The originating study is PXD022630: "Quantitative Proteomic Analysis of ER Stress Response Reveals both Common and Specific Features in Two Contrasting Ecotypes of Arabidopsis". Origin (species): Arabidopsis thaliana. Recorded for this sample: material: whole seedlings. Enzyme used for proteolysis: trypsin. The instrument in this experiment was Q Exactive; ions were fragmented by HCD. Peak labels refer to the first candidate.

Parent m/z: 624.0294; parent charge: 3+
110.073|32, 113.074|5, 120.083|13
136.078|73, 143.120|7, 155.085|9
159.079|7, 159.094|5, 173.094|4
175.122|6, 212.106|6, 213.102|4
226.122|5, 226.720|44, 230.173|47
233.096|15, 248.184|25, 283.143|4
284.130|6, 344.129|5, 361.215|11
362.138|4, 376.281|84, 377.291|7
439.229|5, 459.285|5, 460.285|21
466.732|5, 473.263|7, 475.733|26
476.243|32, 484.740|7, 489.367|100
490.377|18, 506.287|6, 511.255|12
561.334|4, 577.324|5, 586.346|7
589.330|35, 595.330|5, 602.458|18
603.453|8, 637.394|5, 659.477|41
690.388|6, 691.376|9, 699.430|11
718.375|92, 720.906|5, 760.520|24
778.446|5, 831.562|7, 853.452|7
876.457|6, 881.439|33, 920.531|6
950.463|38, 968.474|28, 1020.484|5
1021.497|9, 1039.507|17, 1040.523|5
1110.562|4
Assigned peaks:
  136.078 imm. Y
  155.085 internal-AT-H2O
  159.079 internal-SA
  173.094 internal-AT
  230.173 whole tag
  361.215 b1
  376.281 y1
  377.291 y1+i
  460.285 b2
  489.367 y2
  490.377 y2+i
  561.334 a3
  589.330 b3
  602.458 y3
  603.453 y3+i
  659.477 y4
  690.388 a4
  718.375 b4
  760.520 y5
  831.562 y6
  853.452 a5
  881.439 b5
  950.463 b6-H2O
  968.474 b6
  1021.497 b7-H2O
  1039.507 b7
  1040.523 b7+i
Best match: [TMT6plex]-MVEEYSAATGILK[TMT6plex]
Conf.: very strong, 99%
Competing matches: none
Chemical formula: C78[13C]8H142N16[15N]2O25S
Mass error: +18.2 ppm
Share of listed intensity explained: 68%
Observed mass: 1869.066 Da
Order taken from the database: none